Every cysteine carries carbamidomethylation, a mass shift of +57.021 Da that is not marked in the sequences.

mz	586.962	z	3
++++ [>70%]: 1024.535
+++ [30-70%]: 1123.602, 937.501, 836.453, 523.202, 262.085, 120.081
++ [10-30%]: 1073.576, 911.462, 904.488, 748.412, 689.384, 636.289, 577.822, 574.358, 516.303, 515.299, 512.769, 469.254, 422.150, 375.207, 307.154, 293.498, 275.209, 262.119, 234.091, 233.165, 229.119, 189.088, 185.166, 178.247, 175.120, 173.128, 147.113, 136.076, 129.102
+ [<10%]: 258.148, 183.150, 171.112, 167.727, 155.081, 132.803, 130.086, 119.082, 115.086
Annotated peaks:
120.081: immonium F
129.102: y1-H2O
130.086: y1-NH3
147.113: y1
171.112: int(GL)
189.088: int(ST)
234.091: a2
262.085: b2
262.119: int(NF)
275.209: y2
422.150: int(CNF)
469.254: y8++
512.769: y9++
523.202: b4
574.358: y5
636.289: b5
689.384: y6
836.453: y7
937.501: y8
1024.535: y9
1123.602: y10
Candidates, best first:
1) TCNFLVSTFDEGLKK [99%]
PTMs: only the fixed ones
Bond coverage: 10 of 14
Neutral mass: 1757.864 Da

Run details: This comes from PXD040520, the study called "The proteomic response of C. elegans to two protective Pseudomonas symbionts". This one is from Caenorhabditis elegans. Sample conditions: material: whole body; genotype: wild type; treatment: Escherichia coli OP50 (control); time: 12 h post L4 (young adult); medium: peptone-free medium plates. Protease: trypsin. Run on Orbitrap Fusion Lumos, fragmented with HCD.